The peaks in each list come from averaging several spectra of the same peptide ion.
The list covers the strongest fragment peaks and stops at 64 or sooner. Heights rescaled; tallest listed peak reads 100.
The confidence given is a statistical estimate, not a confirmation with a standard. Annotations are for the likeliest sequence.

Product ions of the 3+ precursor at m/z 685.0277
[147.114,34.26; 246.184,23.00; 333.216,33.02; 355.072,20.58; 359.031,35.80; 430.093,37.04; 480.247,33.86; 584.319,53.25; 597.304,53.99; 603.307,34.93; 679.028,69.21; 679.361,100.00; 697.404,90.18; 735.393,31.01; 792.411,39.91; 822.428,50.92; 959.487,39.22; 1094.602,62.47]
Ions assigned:
m/z 147.11: y1 +K
m/z 246.18: y2 +V
m/z 333.22: y3 +S
m/z 735.39: y6 +HQH
m/z 822.43: y7 +S
m/z 959.49: y8 +H
m/z 480.25: y8++
m/z 584.32: b5
m/z 697.40: b6 +L
m/z 1094.60: b11
m/z 792.41: b15++
m/z 679.03: p-H2O+++
m/z 679.36: p-NH3+++
Peptide matches:
* RNLAELPASAAHSHQHSVK: 0.99
Formula: C87H141N31O27 | Calculated mass: 2052.0613 Da | Intensity explained: 78%

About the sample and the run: The sample was taken from Escherichia coli. Which fragmentation method? HCD.